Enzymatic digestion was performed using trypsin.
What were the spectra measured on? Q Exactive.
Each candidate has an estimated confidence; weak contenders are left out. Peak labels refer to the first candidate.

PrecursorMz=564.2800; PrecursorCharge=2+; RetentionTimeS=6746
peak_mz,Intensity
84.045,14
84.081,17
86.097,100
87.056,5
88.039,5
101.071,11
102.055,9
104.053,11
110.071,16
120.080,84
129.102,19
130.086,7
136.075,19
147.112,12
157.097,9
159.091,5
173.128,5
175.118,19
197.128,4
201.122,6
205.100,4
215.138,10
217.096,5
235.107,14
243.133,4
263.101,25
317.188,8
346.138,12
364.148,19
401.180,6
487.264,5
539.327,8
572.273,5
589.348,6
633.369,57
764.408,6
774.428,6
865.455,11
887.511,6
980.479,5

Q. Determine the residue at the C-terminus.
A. Arginine, R.

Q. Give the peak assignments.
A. 175.118: y1 +R; 633.369: y5; 317.188: y5 2+; 764.408: y6 +M; 865.455: y7 +T; 980.479: y8 +D; 263.101: b2 +FD; 364.148: b3 +T; 346.138: b3-H2O; 235.107: a2; 197.128: int(TL-H2O); 215.138: int(TL); 86.097: L/I immonium; 88.039: D immonium; 104.053: M immonium; 120.080: F immonium

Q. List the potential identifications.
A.
* FDTMPFTLR: 0.99

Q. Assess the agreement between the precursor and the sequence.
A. The mass error is -2.4 ppm, as the calculated m/z is 564.2813.